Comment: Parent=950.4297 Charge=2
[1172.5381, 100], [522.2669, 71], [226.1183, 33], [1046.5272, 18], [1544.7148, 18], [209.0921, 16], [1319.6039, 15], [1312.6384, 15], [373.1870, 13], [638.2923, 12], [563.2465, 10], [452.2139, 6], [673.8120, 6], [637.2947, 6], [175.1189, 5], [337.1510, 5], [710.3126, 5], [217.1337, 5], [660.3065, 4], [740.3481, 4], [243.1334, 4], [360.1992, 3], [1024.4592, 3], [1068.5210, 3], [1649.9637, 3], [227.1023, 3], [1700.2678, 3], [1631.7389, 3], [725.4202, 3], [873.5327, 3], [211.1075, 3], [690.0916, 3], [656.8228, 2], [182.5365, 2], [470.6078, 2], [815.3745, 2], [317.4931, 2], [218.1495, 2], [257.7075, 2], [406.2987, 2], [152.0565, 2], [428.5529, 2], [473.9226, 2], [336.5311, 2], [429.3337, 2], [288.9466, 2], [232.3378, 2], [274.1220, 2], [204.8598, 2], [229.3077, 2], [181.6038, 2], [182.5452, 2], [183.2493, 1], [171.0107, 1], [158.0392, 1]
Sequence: EPEPQFPFQYDPSYR
Match probability: 99%
Theoretical neutral mass: 1898.8475 Da
Error: -1.4 ppm
Explained intensity: 68%
Backbone bonds with an ion: 7 of 14
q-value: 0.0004
From protein: G-protein coupled receptor-associated sorting protein 1 (Gprasp1, Q5U4C1)
Residues: 1056-1070
Protein's organism: Mus musculus
Residues whose order the peaks leave open: E1-P2, P4-Q5, P7-Y10, P12-Y14
Matched peaks:
[1172.5381, 100] [y9], [522.2669, 71] [y4], [226.1183, 33] [PQ internal], [1046.5272, 18] [unassigned], [1544.7148, 18] [y12], [209.0921, 16] [b2-H2O], [1319.6039, 15] [y10], [1312.6384, 15] [unassigned], [373.1870, 13] [PQF internal], [638.2923, 12] [unassigned], [563.2465, 10] [b5-H2O], [452.2139, 6] [PEPQ internal], [673.8120, 6] [unassigned], [637.2947, 6] [y5], [175.1189, 5] [y1], [337.1510, 5] [unassigned], [710.3126, 5] [b6-H2O], [217.1337, 5] [unassigned], [660.3065, 4] [y10^2], [740.3481, 4] [unassigned], [243.1334, 4] [unassigned], [360.1992, 3] [unassigned], [1024.4592, 3] [unassigned], [1068.5210, 3] [unassigned], [1649.9637, 3] [unassigned], [227.1023, 3] [b2], [1700.2678, 3] [unassigned], [1631.7389, 3] [unassigned], [725.4202, 3] [unassigned], [873.5327, 3] [unassigned], [211.1075, 3] [unassigned], [690.0916, 3] [unassigned], [656.8228, 2] [unassigned], [182.5365, 2] [unassigned], [470.6078, 2] [unassigned], [815.3745, 2] [unassigned], [317.4931, 2] [unassigned], [218.1495, 2] [unassigned], [257.7075, 2] [unassigned], [406.2987, 2] [unassigned], [152.0565, 2] [unassigned], [428.5529, 2] [unassigned], [473.9226, 2] [unassigned], [336.5311, 2] [unassigned], [429.3337, 2] [unassigned], [288.9466, 2] [unassigned], [232.3378, 2] [unassigned], [274.1220, 2] [unassigned], [204.8598, 2] [unassigned], [229.3077, 2] [unassigned], [181.6038, 2] [unassigned], [182.5452, 2] [unassigned], [183.2493, 1] [unassigned], [171.0107, 1] [unassigned], [158.0392, 1] [unassigned]

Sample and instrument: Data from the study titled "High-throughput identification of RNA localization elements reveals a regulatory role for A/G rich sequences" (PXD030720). The sample was obtained from Mus musculus. Recorded for this sample: material: RNA pull-down eluate from differentiated neuronal cell lysate; extract: desthiobiotinylated RNA affinity purification. Digestion: trypsin. MS used: Q Exactive HF. These are deconvoluted peaks, so an ion of higher charge, the precursor included, can appear at its 1+ m/z.